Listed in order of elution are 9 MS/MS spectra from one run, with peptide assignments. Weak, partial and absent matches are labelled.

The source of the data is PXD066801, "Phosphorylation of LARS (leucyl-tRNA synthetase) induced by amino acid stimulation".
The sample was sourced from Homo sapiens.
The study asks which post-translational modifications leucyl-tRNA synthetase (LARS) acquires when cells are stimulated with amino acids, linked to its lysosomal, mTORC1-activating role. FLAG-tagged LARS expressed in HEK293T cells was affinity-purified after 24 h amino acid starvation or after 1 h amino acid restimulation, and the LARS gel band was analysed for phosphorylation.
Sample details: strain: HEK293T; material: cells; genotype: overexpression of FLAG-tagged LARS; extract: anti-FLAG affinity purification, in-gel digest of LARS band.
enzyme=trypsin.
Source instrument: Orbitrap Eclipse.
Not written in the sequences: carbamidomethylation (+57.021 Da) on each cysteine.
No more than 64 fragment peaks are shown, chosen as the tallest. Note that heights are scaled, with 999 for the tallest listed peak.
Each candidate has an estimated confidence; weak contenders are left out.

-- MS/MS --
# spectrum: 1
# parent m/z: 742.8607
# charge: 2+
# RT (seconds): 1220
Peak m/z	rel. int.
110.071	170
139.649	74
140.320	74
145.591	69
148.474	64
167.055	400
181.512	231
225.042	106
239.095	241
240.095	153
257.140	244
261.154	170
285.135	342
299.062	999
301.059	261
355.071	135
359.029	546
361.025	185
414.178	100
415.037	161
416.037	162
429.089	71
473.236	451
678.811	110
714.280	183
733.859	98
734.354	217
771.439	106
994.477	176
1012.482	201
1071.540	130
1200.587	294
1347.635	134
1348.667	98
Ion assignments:
  261.15 y2 +NK
  473.24 y4 +PD
  771.44 y7 +GKL
  1071.54 y10 +ANN[Deamidated]
  1200.59 y11 +E
  1347.64 y12 +F
  285.14 b2 +HF
  414.18 b3 +E
  714.28 b6 +ANN[Deamidated]
  1012.48 b9 +GKL
  994.48 b9-H2O
  257.14 a2
  733.86 precursor-H2O²⁺
  734.35 precursor-NH3²⁺
  110.07 Imm-H
Ranked matches:
1) HFEANN[Deamidated]GKLPDNK: 0.95
PTMs: deamidation on N6; Elemental formula: C64H97N19O22; Explained intensity: 42%

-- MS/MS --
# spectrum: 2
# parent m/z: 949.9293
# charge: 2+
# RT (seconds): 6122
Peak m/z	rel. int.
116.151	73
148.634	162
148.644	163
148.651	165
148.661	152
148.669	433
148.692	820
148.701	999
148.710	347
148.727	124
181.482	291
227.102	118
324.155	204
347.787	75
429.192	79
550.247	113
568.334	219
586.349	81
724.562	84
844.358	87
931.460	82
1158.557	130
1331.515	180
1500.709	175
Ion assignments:
  568.33 y5
  429.19 b4
  844.36 b8
  1331.52 b13
Ranked matches:
1) IGEEQSAEDAEDGPPELL: 0.60

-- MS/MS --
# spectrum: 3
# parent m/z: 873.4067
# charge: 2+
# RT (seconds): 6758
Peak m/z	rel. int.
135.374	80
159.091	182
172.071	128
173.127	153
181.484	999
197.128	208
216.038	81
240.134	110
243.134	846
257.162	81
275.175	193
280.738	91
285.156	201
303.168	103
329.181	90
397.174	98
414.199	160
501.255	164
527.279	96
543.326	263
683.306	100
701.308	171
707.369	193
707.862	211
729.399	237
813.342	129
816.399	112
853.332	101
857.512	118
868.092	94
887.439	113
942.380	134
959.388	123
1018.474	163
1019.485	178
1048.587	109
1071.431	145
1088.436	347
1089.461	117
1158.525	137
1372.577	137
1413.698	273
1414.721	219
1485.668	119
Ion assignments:
  329.18 b3 +SLQ
  701.31 b6 +ENE
  959.39 b8 +EE
  1088.44 b9 +E
  1372.58 b12 +IGN
  1485.67 b13 +L
  243.13 y2-H2O
  527.28 y5-H2O
  173.13 a2
  285.16 internal-IGN
  414.20 internal-EIGN
Ranked matches:
1) SLQENEEEEIGNLEL: 0.90
PTMs: none; Elemental formula: C72H116N18O32; Explained intensity: 30%

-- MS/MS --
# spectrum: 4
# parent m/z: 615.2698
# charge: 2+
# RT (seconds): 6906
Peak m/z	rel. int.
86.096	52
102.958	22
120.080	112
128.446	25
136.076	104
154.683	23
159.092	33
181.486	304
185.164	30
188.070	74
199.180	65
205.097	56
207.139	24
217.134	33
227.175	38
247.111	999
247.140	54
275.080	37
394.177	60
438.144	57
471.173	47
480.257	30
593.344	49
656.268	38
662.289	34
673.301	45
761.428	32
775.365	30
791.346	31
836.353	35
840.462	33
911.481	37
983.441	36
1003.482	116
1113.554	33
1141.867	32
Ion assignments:
  247.11 y2 +PM
  394.18 y3 +F
  673.30 b6
  836.35 b7 +Y
  983.44 b8 +F
  656.27 b6-NH3
  275.08 internal-NC
  438.14 internal-NCY
  471.17 internal-CYF
  86.10 Imm-L/I
  120.08 Imm-F
  136.08 Imm-Y
Ranked matches:
1) LGVENCYFPM: 0.50

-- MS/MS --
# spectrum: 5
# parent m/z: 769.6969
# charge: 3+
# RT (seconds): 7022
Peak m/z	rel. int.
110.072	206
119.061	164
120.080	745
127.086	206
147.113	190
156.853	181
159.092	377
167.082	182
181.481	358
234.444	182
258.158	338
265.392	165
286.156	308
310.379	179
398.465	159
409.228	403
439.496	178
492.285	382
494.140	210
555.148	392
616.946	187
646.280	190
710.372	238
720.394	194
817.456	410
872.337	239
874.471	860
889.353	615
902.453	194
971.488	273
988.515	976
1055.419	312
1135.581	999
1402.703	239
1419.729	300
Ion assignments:
  147.11 y1 +K
  492.29 y4 +TML
  720.39 y6 +EV
  817.46 y7 +P
  409.23 y7²⁺
  874.47 y8 +G
  988.52 y9 +N
  1135.58 y10 +F
  286.16 b2 +VW
  889.35 b7
  971.49 y9-NH3
  1055.42 b9-H2O
  258.16 a2
  120.08 Imm-F
  159.09 Imm-W
Ranked matches:
1) VWNDMNEPSVFNGPEVTMLK: 0.90
PTMs: none; Elemental formula: C102H155N25O32S2; Explained intensity: 63%

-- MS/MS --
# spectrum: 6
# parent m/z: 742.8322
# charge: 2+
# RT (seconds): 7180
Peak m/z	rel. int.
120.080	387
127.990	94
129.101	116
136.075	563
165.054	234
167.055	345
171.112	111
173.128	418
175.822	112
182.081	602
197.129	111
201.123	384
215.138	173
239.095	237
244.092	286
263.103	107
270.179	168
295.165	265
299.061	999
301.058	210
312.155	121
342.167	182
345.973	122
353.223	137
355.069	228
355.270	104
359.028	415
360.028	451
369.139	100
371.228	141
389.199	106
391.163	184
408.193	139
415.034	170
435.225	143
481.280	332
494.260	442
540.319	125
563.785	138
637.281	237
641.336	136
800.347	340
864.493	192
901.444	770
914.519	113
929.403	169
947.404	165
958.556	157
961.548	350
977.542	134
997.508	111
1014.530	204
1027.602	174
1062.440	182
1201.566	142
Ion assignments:
  182.08 y1 +Y
  295.17 y2 +L
  201.12 b2 +VT
  435.23 b4 +YA
  637.28 b6 +SD
  800.35 b7 +Y
  947.40 b8 +F
  1062.44 b9 +D
  929.40 b8-H2O
  173.13 a2
  391.16 internal-FDQ
  120.08 Imm-F
  136.08 Imm-Y
Ranked matches:
1) VTYASDYFDQLY: 0.99
PTMs: none; Elemental formula: C70H93N13O23; Explained intensity: 30%

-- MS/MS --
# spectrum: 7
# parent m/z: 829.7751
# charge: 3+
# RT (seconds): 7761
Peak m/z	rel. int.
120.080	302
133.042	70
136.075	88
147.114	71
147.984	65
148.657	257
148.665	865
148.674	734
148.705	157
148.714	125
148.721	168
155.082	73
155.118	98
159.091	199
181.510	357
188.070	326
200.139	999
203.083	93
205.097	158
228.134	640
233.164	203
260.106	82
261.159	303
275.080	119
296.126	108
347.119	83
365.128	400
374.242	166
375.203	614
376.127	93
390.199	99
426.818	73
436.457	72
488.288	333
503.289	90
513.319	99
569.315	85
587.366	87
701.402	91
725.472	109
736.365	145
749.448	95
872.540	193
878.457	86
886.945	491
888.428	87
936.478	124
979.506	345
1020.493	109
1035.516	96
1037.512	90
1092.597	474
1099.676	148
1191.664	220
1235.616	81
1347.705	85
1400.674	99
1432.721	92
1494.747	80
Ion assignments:
  147.11 y1 +K
  736.37 y6
  1020.49 y8 +FH
  1432.72 y12
  886.95 y16²⁺
  936.48 y17²⁺ +V
  261.16 b2 +FL
  374.24 b3 +L
  233.16 a2
  120.08 Imm-F
Ranked matches:
1) FLLLEVPGSVANQVFHPVMFDK: 0.90
PTMs: none; Elemental formula: C118H179N27O30S; Explained intensity: 16%

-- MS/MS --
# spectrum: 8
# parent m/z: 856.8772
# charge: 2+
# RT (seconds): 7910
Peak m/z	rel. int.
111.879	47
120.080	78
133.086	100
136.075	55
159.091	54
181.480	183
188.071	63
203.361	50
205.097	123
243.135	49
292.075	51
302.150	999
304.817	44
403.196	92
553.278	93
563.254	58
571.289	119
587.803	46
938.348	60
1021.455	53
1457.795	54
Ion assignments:
  205.10 y1 +W
  302.15 y2 +P
  403.20 y3 +T
  571.29 y5 +PA
  292.08 b2 +MC
  553.28 y5-H2O
  136.08 Imm-Y
  159.09 Imm-W
Ranked matches:
1) MCLDQYSMLPATPW: 0.90
PTMs: only the fixed ones; Elemental formula: C76H113N17O22S3; Explained intensity: 64%

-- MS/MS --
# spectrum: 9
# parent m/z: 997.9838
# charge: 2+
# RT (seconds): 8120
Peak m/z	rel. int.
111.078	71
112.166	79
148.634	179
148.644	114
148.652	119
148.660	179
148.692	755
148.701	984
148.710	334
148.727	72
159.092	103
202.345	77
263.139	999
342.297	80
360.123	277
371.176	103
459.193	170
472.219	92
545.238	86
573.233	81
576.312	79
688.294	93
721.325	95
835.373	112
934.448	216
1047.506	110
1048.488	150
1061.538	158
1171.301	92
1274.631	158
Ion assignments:
  263.14 y2 +PF
  721.33 y6
  835.37 y7 +N
  934.45 y8 +V
  1061.54 b9
  1274.63 b11 +VN
  360.12 internal-PDM[Oxidation]
  371.18 internal-LPC
  459.19 internal-PDM[Oxidation]V
Ranked matches:
1) ILPCLTSEFVNPDM[Oxidation]VPF: 0.90
PTMs: oxidation on M14; Elemental formula: C91H139N19O27S2; Explained intensity: 37%